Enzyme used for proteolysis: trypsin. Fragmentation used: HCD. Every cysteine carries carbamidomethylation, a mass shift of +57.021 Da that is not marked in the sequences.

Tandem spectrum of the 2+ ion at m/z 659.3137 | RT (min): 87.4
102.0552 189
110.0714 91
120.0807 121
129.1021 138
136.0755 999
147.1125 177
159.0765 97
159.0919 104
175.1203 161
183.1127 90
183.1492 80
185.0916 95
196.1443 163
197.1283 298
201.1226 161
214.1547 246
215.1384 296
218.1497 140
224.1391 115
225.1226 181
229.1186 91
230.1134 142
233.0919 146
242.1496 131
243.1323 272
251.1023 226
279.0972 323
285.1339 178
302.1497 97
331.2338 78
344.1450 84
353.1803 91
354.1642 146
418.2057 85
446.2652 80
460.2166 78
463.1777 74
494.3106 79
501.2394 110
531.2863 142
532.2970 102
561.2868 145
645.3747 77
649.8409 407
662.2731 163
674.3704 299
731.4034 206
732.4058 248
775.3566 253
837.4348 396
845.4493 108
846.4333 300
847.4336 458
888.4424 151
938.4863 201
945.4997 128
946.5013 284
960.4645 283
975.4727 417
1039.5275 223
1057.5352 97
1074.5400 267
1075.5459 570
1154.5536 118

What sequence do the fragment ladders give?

The precursor at m/z 659.3137 with charge 2+ has a neutral mass of 1316.613 Da.

y series read C-terminus first; origin at water plus a proton (19.018):
y1 147.1125: +128.0947 = K
y2 218.1497: +71.0372 = A
y3 331.2338: +113.0841 = L/I
y4 446.2652: +115.0314 = D
y5 561.2868: +115.0216 = D
y6 674.3704: +113.0836 = L/I
y7 837.4348: +163.0644 = Y
y8 938.4863: +101.0515 = T
y9 1039.5275: +101.0412 = T
y10 1154.5536: +115.0261 = D
Subtracting the last y ion from MH+: 163.07 = Y

Spectrum assigned to YDTTYLDDIAK (calc. 1316.614 Da). The steps do not tell L from I, so the letters chosen there are not shown by the ladders.

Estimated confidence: 99%
Fragment matches: y1-H2O at 129.1021, Imm-Y at 136.0755, y1 at 147.1125, y2-NH3 at 201.1226, y2 at 218.1497, a2 at 251.1023, b2 at 279.0972, y3 at 331.2338, internal LDD at 344.1450, y4 at 446.2652, b4-H2O at 463.1777, y5 at 561.2868, y6 at 674.3704, y7 at 837.4348, y8 at 938.4863, y9 at 1039.5275, y10 at 1154.5536